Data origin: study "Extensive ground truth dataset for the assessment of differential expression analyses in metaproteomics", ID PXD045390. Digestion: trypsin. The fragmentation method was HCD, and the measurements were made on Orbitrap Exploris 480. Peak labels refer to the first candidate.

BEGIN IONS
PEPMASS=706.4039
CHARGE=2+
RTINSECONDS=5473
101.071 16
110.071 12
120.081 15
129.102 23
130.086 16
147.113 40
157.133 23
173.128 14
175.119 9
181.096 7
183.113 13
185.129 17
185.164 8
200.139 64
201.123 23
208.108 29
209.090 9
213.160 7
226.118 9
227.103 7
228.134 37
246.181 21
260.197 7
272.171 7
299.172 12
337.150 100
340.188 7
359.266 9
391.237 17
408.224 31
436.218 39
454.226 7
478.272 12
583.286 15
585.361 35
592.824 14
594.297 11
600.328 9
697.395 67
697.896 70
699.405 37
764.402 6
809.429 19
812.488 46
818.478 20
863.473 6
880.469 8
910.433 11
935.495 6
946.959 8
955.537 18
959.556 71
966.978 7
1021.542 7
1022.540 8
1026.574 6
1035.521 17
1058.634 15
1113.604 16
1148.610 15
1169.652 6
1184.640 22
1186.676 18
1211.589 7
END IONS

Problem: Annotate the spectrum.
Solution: 147.11 is y1 | 246.18 is y2 | 359.27 is y3 | 585.36 is y5 | 699.41 is y6 | 812.49 is y7 | 959.56 is y8 | 1058.63 is y9 | 1186.68 is y10 | 226.12 is b2 | 129.10 is y1-18 | 130.09 is y1-17 | 1169.65 is y10-17 | 208.11 is b2-18 | 209.09 is b2-17 | 337.15 is b3-17 | 436.22 is b4-17 | 583.29 is b5-17 | 809.43 is b7-18 | 1035.52 is b9-18 | 1148.61 is b10-18 | 101.07 is a1 | 697.40 is prec-18^2 | 185.16 is int IV-28 | 200.14 is int QV-28 | 213.16 is int IV | 227.10 is int PE | 228.13 is int QV | 340.19 is int PEI | 454.23 is int INPE | 120.08 is imm F | 697.90 is prec-18^2 M+1

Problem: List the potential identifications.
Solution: QPQVFINPEIVK
Reliability: 99%